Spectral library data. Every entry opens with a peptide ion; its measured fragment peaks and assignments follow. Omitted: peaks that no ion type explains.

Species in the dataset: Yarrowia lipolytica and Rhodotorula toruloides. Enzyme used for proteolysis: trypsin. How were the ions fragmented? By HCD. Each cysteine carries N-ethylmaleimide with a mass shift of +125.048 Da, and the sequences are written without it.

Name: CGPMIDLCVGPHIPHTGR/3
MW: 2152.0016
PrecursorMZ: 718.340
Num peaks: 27
175.118 22 y_1
201.068 19 a_1
232.139 16 y_2
258.090 27 a_2
286.085 85 b_2
355.144 27 a_3
383.137 121 b_3
457.749 48 y_8²⁺
486.261 104 y_9²⁺
514.178 112 b_4
535.796 48 y_10²⁺
567.299 337 y_5
599.267 33 a_5
623.313 222 y_16³⁺
627.263 21 b_5
649.822 143 y_11²⁺
680.384 26 y_6
706.365 232 y_12²⁺
754.872 45 y_13-H2O²⁺
763.879 999 y_13²⁺
811.417 22 y_14-H2O²⁺
820.421 483 y_14²⁺
876.930 26 y_15-H2O²⁺
885.942 129 y_15²⁺
914.491 64 y_8
934.466 238 y_16²⁺
971.516 123 y_9
Chance of being right: 0.99